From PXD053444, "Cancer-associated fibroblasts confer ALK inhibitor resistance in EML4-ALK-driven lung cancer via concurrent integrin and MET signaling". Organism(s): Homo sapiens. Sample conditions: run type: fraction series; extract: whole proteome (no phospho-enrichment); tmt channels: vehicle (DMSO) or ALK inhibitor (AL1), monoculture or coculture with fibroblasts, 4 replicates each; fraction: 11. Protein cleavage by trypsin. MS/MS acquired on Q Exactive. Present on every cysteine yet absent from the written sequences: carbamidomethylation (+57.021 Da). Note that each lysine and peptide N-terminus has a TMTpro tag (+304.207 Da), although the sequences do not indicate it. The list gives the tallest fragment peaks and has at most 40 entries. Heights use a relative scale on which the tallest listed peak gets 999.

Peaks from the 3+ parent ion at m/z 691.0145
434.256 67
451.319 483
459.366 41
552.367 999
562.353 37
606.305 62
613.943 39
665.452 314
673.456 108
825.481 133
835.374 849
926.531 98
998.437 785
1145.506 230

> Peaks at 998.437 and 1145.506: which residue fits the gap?
The spacing of 147.069 matches phenylalanine (F), whose residue mass is 147.068.

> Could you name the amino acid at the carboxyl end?
K, that is, lysine.

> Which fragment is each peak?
[(451.319, "y1"), (552.367, "y2"), (665.452, "y3"), (825.481, "y4"), (926.531, "y5"), (434.256, "b1"), (606.305, "b3"), (835.374, "b5"), (998.437, "b6"), (1145.506, "b7")]

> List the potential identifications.
EGDNDYFTCITK - 0.99

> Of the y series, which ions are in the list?
y1, y2, y3, y4 and y5.